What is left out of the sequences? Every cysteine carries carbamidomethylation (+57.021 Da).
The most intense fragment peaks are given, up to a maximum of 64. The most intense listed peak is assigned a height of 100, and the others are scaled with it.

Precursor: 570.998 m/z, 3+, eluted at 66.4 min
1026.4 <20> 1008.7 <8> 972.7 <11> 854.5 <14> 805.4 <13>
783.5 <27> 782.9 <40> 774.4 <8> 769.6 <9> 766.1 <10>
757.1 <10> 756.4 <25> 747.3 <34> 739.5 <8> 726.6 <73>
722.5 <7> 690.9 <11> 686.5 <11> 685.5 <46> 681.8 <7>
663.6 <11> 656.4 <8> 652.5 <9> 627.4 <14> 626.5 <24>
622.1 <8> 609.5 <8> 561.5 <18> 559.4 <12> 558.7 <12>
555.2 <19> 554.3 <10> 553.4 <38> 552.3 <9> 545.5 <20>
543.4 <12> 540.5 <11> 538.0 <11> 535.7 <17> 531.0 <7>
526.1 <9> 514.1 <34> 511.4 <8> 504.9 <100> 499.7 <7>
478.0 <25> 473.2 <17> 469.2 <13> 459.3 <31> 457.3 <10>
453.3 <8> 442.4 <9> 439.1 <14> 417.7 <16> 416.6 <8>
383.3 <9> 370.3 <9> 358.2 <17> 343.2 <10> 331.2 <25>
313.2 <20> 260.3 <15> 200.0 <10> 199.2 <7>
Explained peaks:
* 260.3 = y2+
* 331.2 = y3+
* 459.3 = y4+
* 685.5 = y6+
* 972.7 = y9+
* 543.4 = y10++
* 200.0 = b2+
* 313.2 = b3+
* 555.2 = b5+
* 854.5 = b8+
* 1026.4 = b10+
* 514.1 = b10++
* 726.6 = b14++
* 782.9 = b15++
* 722.5 = b7-NH3+
* 504.9 = b10-H2O++
* 561.5 = b11-H2O++
* 681.8 = b13-H2O++
* 690.9 = b13++ or y13-H2O++
* 739.5 = b7+ or y7-NH3+
* 756.4 = y7+ or y14++
* 686.5 = y6+ 13C
Match: AQLQNAIDTALIQAIK
Posterior probability: 99%
Chemical formula: C75H131N21O24 | Matched intensity: 51% | Backbone bonds with an ion: 11 of 15 | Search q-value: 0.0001 | Taxon: Trypanosoma brucei | Measured neutral mass: 1709.972 Da | Residues the ladder does not order: A1-Q2, Q4-N5, T9-A10

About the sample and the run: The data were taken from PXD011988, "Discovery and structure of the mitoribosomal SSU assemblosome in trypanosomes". Sample from Trypanosoma brucei brucei TREU927. The sample: strain: TREU927; material: affinity-purified mitoribosomal small subunit assembly intermediate. Protease for the digest: trypsin. Measurements were performed with LTQ Orbitrap Elite as the instrument. Fragment tolerance: 0.5 m/z.